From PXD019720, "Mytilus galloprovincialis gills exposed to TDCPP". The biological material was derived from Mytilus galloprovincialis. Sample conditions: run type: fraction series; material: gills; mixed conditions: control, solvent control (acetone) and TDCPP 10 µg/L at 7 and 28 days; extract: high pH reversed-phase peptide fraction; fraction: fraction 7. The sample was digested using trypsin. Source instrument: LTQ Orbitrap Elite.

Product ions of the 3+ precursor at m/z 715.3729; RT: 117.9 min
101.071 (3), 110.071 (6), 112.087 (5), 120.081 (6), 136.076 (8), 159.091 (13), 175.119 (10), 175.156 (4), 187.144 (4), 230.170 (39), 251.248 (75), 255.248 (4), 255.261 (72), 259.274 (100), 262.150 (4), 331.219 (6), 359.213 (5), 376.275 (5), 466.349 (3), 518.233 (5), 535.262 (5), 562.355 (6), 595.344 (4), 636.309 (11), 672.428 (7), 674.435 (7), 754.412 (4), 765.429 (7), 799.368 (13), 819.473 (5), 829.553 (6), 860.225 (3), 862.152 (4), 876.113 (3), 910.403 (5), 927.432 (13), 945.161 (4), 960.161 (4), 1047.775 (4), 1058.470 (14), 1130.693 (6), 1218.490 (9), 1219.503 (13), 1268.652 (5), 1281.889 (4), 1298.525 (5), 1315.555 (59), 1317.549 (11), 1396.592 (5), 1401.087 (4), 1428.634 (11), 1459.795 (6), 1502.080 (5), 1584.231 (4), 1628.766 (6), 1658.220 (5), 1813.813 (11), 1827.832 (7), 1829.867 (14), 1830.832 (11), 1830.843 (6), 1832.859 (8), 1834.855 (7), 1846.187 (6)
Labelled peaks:
m/z 175.119: y1 +R
m/z 262.150: y2 +S
m/z 535.262: y4 +WS
m/z 636.309: y5 +T
m/z 799.368: y6 +Y
m/z 927.432: y7 +Q
m/z 1058.470: y8 +M
m/z 1218.490: y9 +C(+57.02)
m/z 1315.555: y10 +P
m/z 1428.634: y11 +L
m/z 359.213: b1 +(+229.16)-E
m/z 829.553: b3 +K(+229.16)L
m/z 518.233: y4-NH3
m/z 910.403: y7-NH3
m/z 1298.525: y10-NH3
m/z 331.219: a1
m/z 101.071: immonium Q
m/z 112.087: immonium R-NH3
m/z 136.076: immonium Y
m/z 159.091: immonium W
m/z 230.170: intact tag
m/z 1219.503: y9 13C
Sequence: (+229.16)-EK(+229.16)LPC(+57.02)MQYTWSSR [almost certain, 99%]
Molecular formula: C89[13C]8H152N22[15N]2O26S2
Calculated monoisotopic mass: 2143.0960 Da
Precursor mass error: +0.4 ppm
Bond coverage: 11 of 12
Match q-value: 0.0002
Species: Mytilus galloprovincialis
Residues whose order the peaks leave open: W10-S11